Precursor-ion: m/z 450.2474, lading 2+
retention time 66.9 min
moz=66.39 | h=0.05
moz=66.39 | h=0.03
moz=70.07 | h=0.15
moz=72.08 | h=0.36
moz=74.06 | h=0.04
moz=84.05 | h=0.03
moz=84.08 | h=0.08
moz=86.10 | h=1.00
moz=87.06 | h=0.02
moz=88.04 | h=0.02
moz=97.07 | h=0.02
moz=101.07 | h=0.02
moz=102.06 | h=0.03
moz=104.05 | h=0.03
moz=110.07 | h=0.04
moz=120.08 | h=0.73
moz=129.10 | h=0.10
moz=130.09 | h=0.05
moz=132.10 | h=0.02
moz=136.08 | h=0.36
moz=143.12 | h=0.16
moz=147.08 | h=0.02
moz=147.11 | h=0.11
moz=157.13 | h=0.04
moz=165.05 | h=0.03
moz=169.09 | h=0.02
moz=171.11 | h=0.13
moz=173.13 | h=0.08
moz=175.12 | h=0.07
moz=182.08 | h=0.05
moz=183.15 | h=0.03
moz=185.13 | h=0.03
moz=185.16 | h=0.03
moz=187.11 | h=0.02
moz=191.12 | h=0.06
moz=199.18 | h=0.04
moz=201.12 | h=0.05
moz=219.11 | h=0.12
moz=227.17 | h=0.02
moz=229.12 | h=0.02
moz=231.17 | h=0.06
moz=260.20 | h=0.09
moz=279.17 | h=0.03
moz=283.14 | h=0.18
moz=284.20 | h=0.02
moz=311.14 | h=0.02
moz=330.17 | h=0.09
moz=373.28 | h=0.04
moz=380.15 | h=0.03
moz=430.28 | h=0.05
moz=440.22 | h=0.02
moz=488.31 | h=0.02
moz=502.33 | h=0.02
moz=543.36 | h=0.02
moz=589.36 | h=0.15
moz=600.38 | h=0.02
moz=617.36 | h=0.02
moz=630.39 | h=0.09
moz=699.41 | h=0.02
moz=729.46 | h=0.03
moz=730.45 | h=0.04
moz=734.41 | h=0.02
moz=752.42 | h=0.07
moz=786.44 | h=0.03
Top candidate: FYTDLLK, 99%
PTMs: none | Formula: C44H66N8O12 | Monoisotopic mass: 898.4800 Da | Precursor error: +0.3 ppm | Matched intensity: 61% | Bonds covered: 6 of 6 | Protein: Coiled-coil protein (GL50803_00113677, A0A644F1V6) | Measured neutral mass: 898.480 Da | Order not shown by the fragments: none
Fragment assignments: 86.10 imm L/I, 120.08 imm F, 136.08 imm Y, 283.14 a2, 589.36 y5, 147.11 y1, 129.10 y1-H2O, 330.17 TDL internal, 260.20 y2, 84.08 imm K-NH3, 752.42 y6, 130.09 y1-NH3, 201.12 DL-CO internal, 373.28 y3, 74.06 imm T, 199.18 LL-CO internal, 380.15 YTD internal, 488.31 y4, 88.04 imm D, 734.41 y6-H2O, 311.14 b2, 229.12 DL internal, 227.17 LL internal

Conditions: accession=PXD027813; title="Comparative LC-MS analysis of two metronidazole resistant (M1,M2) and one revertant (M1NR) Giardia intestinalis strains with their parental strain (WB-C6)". organism=Giardia lamblia ATCC 50803. Recorded for this sample: material: trophozoite cells; medium: TYI-S-33; strain: WB-C6; genotype: parental, metronidazole sensitive. Proteolysis: trypsin. Instrument and fragmentation method: Q Exactive Plus, HCD.